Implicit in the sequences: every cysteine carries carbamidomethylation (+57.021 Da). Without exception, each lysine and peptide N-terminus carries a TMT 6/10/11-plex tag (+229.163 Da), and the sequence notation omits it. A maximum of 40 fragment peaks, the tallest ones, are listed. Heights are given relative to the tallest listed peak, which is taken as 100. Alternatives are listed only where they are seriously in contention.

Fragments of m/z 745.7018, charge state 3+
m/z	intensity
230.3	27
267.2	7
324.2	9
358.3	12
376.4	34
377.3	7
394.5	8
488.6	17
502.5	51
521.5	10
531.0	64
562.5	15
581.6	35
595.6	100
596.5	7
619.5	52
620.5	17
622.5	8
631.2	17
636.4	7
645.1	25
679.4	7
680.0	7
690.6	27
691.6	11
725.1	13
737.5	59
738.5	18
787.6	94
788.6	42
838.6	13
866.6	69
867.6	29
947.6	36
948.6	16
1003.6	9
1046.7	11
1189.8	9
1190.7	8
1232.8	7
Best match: CPLEGCGWAFTTSYK
Certainty: probable
Chemical formula: C95[13C]8H153N21[15N]2O28S2; Cleavages seen: 5 of 14; From protein: Zinc finger protein ZXDC (ZXDC, Q2QGD7); Position in protein: 210-224; Organism: Homo sapiens; Order taken from the database: C1-G5, C6-G7, F10-Y14
Interpreted peaks: y1-H2O = 358.3; y1 = 376.4; y1 M+1 = 377.3; y6++ = 488.6; b7++ = 502.5; b8++ = 595.6; b9++ = 631.2; y9-H2O++ = 636.4; y10++ = 725.1; b7 = 1003.6; y7 = 1046.7; b8 = 1189.8; b8 M+1 = 1190.7; y8 = 1232.8

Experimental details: This one is from Homo sapiens. Enzyme: trypsin. Spectra from Orbitrap Fusion, fragmentation method HCD. The fragment scans are low resolution (about ±0.5 m/z).